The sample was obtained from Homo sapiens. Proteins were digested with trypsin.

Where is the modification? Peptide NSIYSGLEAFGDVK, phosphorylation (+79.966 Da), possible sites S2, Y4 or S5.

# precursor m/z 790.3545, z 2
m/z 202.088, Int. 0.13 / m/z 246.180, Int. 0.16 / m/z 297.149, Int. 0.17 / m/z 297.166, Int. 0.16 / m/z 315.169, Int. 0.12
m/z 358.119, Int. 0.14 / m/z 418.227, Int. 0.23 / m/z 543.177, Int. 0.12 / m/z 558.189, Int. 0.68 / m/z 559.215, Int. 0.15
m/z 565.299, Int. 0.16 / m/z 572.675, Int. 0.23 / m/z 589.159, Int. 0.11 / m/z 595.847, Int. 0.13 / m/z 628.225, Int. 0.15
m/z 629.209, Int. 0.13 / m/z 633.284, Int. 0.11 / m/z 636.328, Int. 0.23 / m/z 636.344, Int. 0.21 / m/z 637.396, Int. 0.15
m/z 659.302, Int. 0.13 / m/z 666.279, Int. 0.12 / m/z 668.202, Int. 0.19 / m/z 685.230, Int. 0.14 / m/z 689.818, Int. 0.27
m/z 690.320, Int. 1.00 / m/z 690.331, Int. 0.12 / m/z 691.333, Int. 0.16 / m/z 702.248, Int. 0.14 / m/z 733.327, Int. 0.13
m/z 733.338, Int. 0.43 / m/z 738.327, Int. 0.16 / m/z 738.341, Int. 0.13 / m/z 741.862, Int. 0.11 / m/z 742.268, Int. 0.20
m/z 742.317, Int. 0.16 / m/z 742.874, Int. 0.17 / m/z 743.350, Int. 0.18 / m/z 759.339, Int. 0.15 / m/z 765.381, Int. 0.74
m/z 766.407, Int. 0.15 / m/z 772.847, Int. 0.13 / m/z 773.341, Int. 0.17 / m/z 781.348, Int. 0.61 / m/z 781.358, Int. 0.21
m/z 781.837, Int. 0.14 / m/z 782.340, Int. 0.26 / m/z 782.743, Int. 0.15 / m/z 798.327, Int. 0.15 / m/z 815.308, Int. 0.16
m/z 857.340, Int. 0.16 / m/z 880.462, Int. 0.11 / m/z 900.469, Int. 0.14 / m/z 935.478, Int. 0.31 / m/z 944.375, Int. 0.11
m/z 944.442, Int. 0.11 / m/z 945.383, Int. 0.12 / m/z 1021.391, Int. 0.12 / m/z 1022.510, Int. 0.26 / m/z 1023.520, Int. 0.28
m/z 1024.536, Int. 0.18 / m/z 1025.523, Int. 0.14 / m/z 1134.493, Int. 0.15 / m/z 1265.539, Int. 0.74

Localized to Y4: NSIY[Phospho]SGLEAFGDVK. A fit to b4 at 558.189 and y10 at 1022.510 is obtained with Y4 and not with S5. The assignment to Y4 agrees with b3 at 315.169, y12 2+ at 689.818 and y11 at 1265.539, while the assignment to S2 does not.

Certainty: high
Peak labels: y2 +VK at 246.18 | y4 +GD at 418.23 | y5 +F at 565.30 | y6 +A at 636.33 | y7 +E at 765.38 | y9 +GL at 935.48 | y10 +S at 1022.51 | y11 +Y[Phospho] at 1265.54 | y11 2+ at 633.28 | y12 2+ +I at 689.82 | y13 2+ +S at 733.34 | b3 +NSI at 315.17 | b4 +Y[Phospho] at 558.19 | b6 +SG at 702.25 | b8 +LE at 944.38 | b6-NH3 at 685.23 | parent-H2O 2+ at 781.35 | parent-NH3 2+ at 781.84 | b8 isotope at 945.38 | y10 isotope at 1023.52